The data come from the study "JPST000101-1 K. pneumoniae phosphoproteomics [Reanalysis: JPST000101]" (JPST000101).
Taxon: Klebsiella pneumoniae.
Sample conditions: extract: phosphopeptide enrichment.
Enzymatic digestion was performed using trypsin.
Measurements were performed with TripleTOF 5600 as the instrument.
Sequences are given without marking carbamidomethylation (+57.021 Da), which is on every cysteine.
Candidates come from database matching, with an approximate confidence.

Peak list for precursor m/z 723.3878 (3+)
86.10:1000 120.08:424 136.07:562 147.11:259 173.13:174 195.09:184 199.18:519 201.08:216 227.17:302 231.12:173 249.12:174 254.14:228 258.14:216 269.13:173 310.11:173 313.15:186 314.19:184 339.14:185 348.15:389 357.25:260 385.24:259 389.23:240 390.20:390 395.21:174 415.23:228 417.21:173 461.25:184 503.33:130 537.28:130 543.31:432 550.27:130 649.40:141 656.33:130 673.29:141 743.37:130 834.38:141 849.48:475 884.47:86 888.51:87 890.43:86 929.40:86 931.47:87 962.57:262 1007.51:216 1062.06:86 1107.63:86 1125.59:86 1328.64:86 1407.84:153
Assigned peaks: y(1) at 147.11 | y(3) at 389.23 | y(5) at 649.40 | y(7) at 849.48 | y(8) at 962.57 | b(2) at 227.17 | b(4) at 385.24 | y(2)-H2O at 258.14 | y(9)-H2O at 1107.63 | a(2) at 199.18 | a(4) at 357.25 | internal AEF at 348.15 | internal EFL at 390.20 | imm L/I at 86.10 | imm F at 120.08 | imm Y at 136.07
ID: LITGITGQDGSYLAEFLLEK
Estimated probability: 90%
Could also be: none close
Formula: C99H158N22O32
Bonds covered: 7 of 19
Protein: GDP-mannose 4,6-dehydratase (gmd, Q5KQY5)
Location: 17-36
Measured neutral mass: 2167.142 Da
Peptide ends: one end was not made by the enzyme